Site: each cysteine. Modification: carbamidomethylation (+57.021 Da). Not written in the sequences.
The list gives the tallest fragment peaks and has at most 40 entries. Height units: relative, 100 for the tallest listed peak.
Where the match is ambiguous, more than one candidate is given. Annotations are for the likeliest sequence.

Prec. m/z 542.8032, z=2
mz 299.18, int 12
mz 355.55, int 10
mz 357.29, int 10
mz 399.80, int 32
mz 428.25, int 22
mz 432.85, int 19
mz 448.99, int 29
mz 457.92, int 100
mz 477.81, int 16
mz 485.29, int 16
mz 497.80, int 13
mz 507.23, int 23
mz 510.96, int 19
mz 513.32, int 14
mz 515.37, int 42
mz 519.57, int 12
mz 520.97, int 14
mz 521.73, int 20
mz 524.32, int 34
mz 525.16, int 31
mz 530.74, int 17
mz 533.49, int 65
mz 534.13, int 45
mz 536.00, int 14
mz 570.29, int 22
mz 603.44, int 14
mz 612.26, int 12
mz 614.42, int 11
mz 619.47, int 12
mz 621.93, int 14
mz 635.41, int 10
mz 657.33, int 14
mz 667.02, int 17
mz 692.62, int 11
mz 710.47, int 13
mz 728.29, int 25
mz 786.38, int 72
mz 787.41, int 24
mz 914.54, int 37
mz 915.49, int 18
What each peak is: 357.29 -> y3; 428.25 -> y4; 515.37 -> y5; 614.42 -> y6; 786.38 -> y8; 914.54 -> y9; 457.92 -> y9²⁺; 299.18 -> b3; 570.29 -> b6; 657.33 -> b7; 728.29 -> b8; 533.49 -> precursor-H2O²⁺; 787.41 -> y8 iso1; 915.49 -> y9 iso1
Call: AVQGDVSAPLK
P(correct): 99%
Modified residues: none
Chemical formula: C47H81N13O16
Error: -0.5 ppm
Matched intensity: 50%
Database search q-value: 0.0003
Neutral mass: 1083.592 Da

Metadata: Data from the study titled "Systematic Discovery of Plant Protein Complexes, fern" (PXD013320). Organism: Ceratopteris richardii. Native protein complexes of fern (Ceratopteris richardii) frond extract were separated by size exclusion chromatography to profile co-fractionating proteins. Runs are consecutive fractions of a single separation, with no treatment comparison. Sample conditions: run type: fraction series; material: frond extract; extract: native extract, size exclusion chromatography. Protease for the digest: trypsin. The mass spectrometer was Orbitrap Fusion. The fragment scans are low resolution (about ±0.5 m/z).